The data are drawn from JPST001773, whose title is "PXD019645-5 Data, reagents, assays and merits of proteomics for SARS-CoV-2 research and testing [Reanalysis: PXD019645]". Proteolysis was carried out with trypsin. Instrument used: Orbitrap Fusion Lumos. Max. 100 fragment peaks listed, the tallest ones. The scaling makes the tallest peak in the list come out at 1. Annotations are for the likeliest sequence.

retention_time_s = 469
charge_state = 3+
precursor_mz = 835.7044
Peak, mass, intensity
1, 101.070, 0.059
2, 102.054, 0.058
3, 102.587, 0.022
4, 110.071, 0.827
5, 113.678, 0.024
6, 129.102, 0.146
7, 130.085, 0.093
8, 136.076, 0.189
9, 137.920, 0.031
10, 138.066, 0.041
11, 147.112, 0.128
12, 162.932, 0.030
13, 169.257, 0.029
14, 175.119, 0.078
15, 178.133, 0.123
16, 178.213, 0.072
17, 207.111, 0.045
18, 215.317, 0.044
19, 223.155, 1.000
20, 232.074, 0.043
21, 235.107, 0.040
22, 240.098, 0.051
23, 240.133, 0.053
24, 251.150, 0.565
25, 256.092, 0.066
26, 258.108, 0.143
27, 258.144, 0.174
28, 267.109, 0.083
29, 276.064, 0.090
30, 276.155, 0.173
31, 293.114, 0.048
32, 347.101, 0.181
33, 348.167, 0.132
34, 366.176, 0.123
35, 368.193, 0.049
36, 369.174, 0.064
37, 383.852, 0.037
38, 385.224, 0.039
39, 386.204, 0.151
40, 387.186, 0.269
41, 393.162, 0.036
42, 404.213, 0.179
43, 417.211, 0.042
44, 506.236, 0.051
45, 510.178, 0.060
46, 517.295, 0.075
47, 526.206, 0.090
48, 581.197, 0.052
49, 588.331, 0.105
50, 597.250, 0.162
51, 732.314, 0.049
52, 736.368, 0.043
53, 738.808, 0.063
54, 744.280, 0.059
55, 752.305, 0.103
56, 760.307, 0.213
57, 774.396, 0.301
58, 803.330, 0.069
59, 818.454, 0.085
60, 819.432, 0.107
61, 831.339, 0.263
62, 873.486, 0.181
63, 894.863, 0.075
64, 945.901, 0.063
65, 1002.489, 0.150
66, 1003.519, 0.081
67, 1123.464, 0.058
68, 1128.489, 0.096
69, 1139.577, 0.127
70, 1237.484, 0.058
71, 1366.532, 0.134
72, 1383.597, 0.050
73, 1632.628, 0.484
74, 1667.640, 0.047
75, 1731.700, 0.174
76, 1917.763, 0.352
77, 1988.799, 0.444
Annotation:
- imm(Q), 101.070
- imm(E), 102.054
- imm(H), 110.071
- y1-H2O, 129.102
- y1-NH3, 130.085
- imm(Y), 136.076
- y1, 147.112
- internal-AY-CO, 207.111
- a2, 223.155
- internal-C[Carbamidomethyl]A, 232.074
- internal-AY, 235.107
- internal-QE-H2O, 240.098
- b2, 251.150
- internal-QE, 258.108
- y2-H2O, 258.144
- internal-EH, 267.109
- internal-DC[Carbamidomethyl], 276.064
- y2, 276.155
- internal-YE, 293.114
- internal-DC[Carbamidomethyl]A, 347.101
- b3-H2O, 348.167
- b3, 366.176
- y3-H2O, 386.204
- y3-NH3, 387.186
- y3, 404.213
- y4, 517.295
- b4, 526.206
- y5, 588.331
- b5, 597.250
- a6, 732.314
- b12²⁺, 752.305
- b6, 760.307
- y7, 774.396
- b7, 831.339
- b15²⁺, 894.863
- y10, 1139.577
- b10, 1237.484
- b11, 1366.532
- b13, 1632.628
- b14, 1731.700
- b16, 1917.763
- b17, 1988.799
Shortlist:
* HLDC[Carbamidomethyl]AYAYENEHEVGEAIQEK (0.99)
Modified residues: carbamidomethylation on C4
Elemental formula: C107H157N29O39S
Calculated monoisotopic mass: 2504.0914 Da
Precursor error: -0.0 ppm
Intensity explained: 79%
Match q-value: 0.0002
Measured neutral mass: 2504.091 Da
Stretches of unproven order: H1-L2, Y8-N10